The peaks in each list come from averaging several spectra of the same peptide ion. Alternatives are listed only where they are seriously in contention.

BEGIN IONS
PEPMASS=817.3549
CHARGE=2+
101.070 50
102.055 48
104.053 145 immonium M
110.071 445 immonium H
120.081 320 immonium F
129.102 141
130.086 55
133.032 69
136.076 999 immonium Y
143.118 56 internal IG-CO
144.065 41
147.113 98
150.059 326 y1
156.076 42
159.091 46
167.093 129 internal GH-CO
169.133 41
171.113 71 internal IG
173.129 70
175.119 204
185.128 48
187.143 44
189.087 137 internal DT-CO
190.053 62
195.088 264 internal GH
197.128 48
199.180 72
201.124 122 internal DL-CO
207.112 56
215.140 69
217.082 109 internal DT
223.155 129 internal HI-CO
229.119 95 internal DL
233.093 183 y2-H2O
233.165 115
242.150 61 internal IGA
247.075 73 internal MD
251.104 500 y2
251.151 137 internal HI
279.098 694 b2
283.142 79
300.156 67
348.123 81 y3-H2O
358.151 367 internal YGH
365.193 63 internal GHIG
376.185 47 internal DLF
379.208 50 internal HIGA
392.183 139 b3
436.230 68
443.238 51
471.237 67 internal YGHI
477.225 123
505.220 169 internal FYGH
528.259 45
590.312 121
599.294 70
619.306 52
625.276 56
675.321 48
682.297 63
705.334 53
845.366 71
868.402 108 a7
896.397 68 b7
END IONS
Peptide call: YDLFYGHIGAMDTM, probability 0.90
Chemical formula: C74H104N16O22S2
Theoretical neutral mass: 1632.6953 Da
Matched intensity: 72%
Backbone bonds with an ion: 5 of 13
Protein match: Xylose isomerase (xylA, P00944)
Position in protein: 350-363
Order not fixed by the main ion series: Y1-D2, F4-H7, I8-D12

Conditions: The material is from Escherichia coli. MS2 fragmentation method: HCD.